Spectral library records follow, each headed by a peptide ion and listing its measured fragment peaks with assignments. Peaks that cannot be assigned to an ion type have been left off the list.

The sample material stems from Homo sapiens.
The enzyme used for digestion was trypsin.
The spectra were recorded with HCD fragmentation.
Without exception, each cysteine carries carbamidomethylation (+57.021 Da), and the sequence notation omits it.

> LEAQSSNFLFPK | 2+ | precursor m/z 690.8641
m/z 120.082 (46) (immonium F), m/z 129.103 (203) (y1-18), m/z 130.087 (46) (y1-17),
m/z 147.113 (175) (y1), m/z 200.104 (217) (internal AQ), m/z 215.140 (933) (a2),
m/z 226.156 (155) (y2-18), m/z 243.135 (1000) (b2), m/z 244.166 (839) (y2),
m/z 311.136 (48) (internal EAQ-18), m/z 314.172 (73) (b3), m/z 329.148 (31) (internal EAQ),
m/z 349.152 (61) (internal SNF), m/z 375.206 (57) (internal NFL), m/z 391.234 (503) (y3),
m/z 504.323 (58) (y4), m/z 525.274 (131) (y9-18(2+)), m/z 561.288 (41) (y10-17(2+)),
m/z 651.394 (48) (y5), m/z 765.436 (40) (y6), m/z 852.456 (220) (y7),
m/z 939.495 (641) (y8), m/z 1050.526 (134) (y9-17), m/z 1067.555 (134) (y9),
m/z 1138.590 (378) (y10)
Reliability: secure

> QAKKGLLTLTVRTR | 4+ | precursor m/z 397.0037
m/z 143.118 (101) (internal GL-28), m/z 171.113 (34) (internal GL), m/z 175.119 (106) (y1),
m/z 182.093 (113) (b2-18), m/z 187.145 (268) (internal LT-28), m/z 197.129 (34) (internal LT-18),
m/z 215.140 (107) (internal LT), m/z 219.646 (64) (b4-18(2+)), m/z 248.157 (29) (b5-18(2+)),
m/z 276.166 (57) (y2), m/z 304.699 (78) (b6-18(2+)), m/z 310.185 (36) (b3-18),
m/z 316.696 (88) (y5(2+)), m/z 361.240 (42) (b7-18(2+)), m/z 373.239 (272) (y6(2+)),
m/z 392.502 (172) (precursor-18(4+)), m/z 392.750 (258) (precursor-17(4+)), m/z 414.758 (104) (y7-18(2+)),
m/z 415.244 (94) (y3-17), m/z 423.763 (1000) (y7(2+)), m/z 439.268 (39) (b4-17),
m/z 471.300 (110) (y8-18(2+)), m/z 480.305 (575) (y8(2+)), m/z 496.290 (53) (b5-17),
m/z 514.312 (111) (y4-17), m/z 536.845 (51) (y9(2+)), m/z 565.358 (187) (y10(2+)),
m/z 608.391 (46) (b6-18), m/z 609.377 (44) (b6-17), m/z 615.359 (238) (y5-17),
m/z 629.408 (62) (y11(2+)), m/z 632.385 (76) (y5), m/z 728.445 (73) (y6-17),
m/z 829.485 (48) (y7-17)
Reliability: secure